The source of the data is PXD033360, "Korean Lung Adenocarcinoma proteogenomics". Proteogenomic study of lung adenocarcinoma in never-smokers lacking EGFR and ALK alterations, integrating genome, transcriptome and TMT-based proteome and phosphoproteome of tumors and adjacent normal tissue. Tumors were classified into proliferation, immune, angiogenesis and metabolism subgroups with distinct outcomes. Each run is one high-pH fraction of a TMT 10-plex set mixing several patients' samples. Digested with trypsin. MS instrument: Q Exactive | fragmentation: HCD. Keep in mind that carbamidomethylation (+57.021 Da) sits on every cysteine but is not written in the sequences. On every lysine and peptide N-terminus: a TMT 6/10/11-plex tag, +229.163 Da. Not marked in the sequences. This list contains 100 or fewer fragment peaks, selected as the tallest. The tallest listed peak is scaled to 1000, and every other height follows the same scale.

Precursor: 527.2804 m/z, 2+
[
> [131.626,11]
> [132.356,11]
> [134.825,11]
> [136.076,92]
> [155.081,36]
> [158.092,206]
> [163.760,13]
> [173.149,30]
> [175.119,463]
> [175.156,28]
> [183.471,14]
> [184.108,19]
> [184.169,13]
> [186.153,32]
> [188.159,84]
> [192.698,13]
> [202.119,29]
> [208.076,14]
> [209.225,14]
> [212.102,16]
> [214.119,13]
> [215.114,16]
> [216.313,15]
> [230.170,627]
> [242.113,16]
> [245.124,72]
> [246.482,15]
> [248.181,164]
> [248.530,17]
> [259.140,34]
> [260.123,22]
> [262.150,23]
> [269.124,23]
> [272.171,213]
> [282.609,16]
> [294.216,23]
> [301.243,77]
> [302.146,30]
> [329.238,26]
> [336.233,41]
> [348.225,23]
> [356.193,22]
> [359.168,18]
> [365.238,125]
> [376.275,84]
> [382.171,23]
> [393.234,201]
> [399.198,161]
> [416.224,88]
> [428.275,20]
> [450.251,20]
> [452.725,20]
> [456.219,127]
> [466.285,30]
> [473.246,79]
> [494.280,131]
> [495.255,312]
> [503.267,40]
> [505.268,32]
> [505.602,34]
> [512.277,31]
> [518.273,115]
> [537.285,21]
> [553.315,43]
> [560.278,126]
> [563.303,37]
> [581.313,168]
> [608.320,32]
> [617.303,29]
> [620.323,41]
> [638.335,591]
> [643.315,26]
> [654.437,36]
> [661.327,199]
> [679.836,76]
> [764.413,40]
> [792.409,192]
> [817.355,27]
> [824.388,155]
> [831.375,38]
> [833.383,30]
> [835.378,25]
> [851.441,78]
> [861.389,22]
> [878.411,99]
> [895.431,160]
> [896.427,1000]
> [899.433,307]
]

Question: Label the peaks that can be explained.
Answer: y1 = 175.119, y2 = 262.150, y4 = 416.224, y5 = 473.246, y6 = 560.278, y7 = 661.327, b1 = 393.234, b2 = 494.280, b3 = 581.313, b4 = 638.335, b6 = 792.409, y1-NH3 = 158.092, y2-NH3 = 245.124, y3-NH3 = 302.146, y4-NH3 = 399.198, y5-NH3 = 456.219, y7-H2O = 643.315, b3-H2O = 563.303, b4-H2O = 620.323, a1 = 365.238, a2 = 466.285, a3 = 553.315, a6 = 764.413, p-H2O^2+ = 518.273, internal-GP = 155.081, internal-GPG = 212.102, internal-SGP = 242.113, imm. Y = 136.076, tag ion = 230.170

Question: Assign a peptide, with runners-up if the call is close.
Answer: YTSGPGSR (99%)